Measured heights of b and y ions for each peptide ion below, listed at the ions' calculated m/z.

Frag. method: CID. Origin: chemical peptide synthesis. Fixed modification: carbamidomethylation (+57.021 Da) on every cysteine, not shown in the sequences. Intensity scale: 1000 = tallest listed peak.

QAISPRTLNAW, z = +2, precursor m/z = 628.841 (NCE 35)
m_z = 200.103 I = 80 annotation = b2+
m_z = 205.097 I = 320 annotation = y1+
m_z = 276.134 I = 220 annotation = y2+
m_z = 313.187 I = 340 annotation = b3+
m_z = 327.190 I = 20 annotation = b6++
m_z = 390.177 I = 110 annotation = y3+
m_z = 400.219 I = 130 annotation = b4+
m_z = 429.235 I = 120 annotation = y7++
m_z = 434.256 I = 10 annotation = b8++
m_z = 472.751 I = 380 annotation = y8++
m_z = 491.277 I = 50 annotation = b9++
m_z = 497.272 I = 20 annotation = b5+
m_z = 503.261 I = 40 annotation = y4+
m_z = 526.796 I = 980 annotation = b10++
m_z = 529.293 I = 150 annotation = y9++
m_z = 564.812 I = 30 annotation = y10++
m_z = 604.309 I = 80 annotation = y5+
m_z = 653.373 I = 90 annotation = b6+
m_z = 754.421 I = 50 annotation = b7+
m_z = 760.410 I = 50 annotation = y6+
m_z = 857.463 I = 1000 annotation = y7+
m_z = 867.505 I = 120 annotation = b8+
m_z = 944.495 I = 910 annotation = y8+
m_z = 981.548 I = 130 annotation = b9+
m_z = 1052.585 I = 220 annotation = b10+
m_z = 1057.579 I = 440 annotation = y9+
m_z = 1128.616 I = 110 annotation = y10+

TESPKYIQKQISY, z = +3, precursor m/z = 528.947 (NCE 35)
m_z = 182.081 I = 50 annotation = y1+
m_z = 231.098 I = 110 annotation = b2+
m_z = 269.113 I = 30 annotation = y2+
m_z = 318.130 I = 10 annotation = b3+
m_z = 382.197 I = 20 annotation = y3+
m_z = 440.250 I = 10 annotation = y7++
m_z = 474.245 I = 10 annotation = b8++
m_z = 510.256 I = 40 annotation = y4+
m_z = 543.277 I = 20 annotation = b5+
m_z = 585.830 I = 10 annotation = y9++
m_z = 634.356 I = 110 annotation = y10++
m_z = 638.351 I = 30 annotation = y5+
m_z = 658.864 I = 60 annotation = b11++
m_z = 677.872 I = 1000 annotation = y11++
m_z = 702.380 I = 220 annotation = b12++
m_z = 742.393 I = 30 annotation = y12++
m_z = 766.409 I = 20 annotation = y6+
m_z = 819.425 I = 10 annotation = b7+

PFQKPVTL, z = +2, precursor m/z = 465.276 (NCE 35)
m_z = 132.102 I = 10 annotation = y1+
m_z = 233.150 I = 280 annotation = y2+
m_z = 245.128 I = 490 annotation = b2+
m_z = 332.218 I = 30 annotation = y3+
m_z = 343.216 I = 10 annotation = y6++
m_z = 349.205 I = 50 annotation = b6++
m_z = 373.187 I = 330 annotation = b3+
m_z = 399.729 I = 500 annotation = b7++
m_z = 416.750 I = 90 annotation = y7++
m_z = 429.271 I = 220 annotation = y4+
m_z = 501.282 I = 140 annotation = b4+
m_z = 557.366 I = 360 annotation = y5+
m_z = 598.335 I = 10 annotation = b5+
m_z = 685.424 I = 1000 annotation = y6+
m_z = 697.403 I = 400 annotation = b6+
m_z = 798.451 I = 190 annotation = b7+
m_z = 832.493 I = 270 annotation = y7+

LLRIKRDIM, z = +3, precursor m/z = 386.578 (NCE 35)
m_z = 150.058 I = 110 annotation = y1+
m_z = 227.175 I = 10 annotation = b2+
m_z = 263.142 I = 60 annotation = y2+
m_z = 378.169 I = 20 annotation = y3+
m_z = 390.782 I = 10 annotation = b6++
m_z = 448.295 I = 1000 annotation = b7++
m_z = 466.279 I = 240 annotation = y7++
m_z = 496.361 I = 50 annotation = b4+
m_z = 504.837 I = 350 annotation = b8++
m_z = 522.821 I = 400 annotation = y8++
m_z = 534.270 I = 30 annotation = y4+